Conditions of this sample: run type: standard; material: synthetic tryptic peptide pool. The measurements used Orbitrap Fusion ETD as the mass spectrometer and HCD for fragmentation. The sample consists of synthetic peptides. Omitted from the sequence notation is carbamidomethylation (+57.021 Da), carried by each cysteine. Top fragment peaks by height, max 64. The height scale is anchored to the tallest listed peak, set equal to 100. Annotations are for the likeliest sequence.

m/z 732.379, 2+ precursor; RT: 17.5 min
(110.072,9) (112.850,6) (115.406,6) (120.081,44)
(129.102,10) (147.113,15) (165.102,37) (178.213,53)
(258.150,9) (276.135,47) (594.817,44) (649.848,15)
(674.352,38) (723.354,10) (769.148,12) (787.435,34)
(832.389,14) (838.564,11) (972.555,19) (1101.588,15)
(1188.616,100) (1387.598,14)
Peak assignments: 147.113 is y1 +K | 674.352 is y6 | 787.435 is y7 +I | 972.555 is y9 +GK | 1101.588 is y10 +E | 276.135 is b2 +FQ | 1188.616 is b11 | 594.817 is b11²⁺ | 129.102 is y1-H2O | 258.150 is y2-H2O | 649.848 is y12-H2O²⁺ | 723.354 is p-H2O²⁺ | 120.081 is F immonium
Best match: FQSEGKIGNQVEK (confidence 99%)
Chemical formula: C63H102N18O22
Calculated mass: 1462.7416 Da
Explained intensity: 71%
Bond coverage: 7 of 12
Precursor neutral mass: 1462.743 Da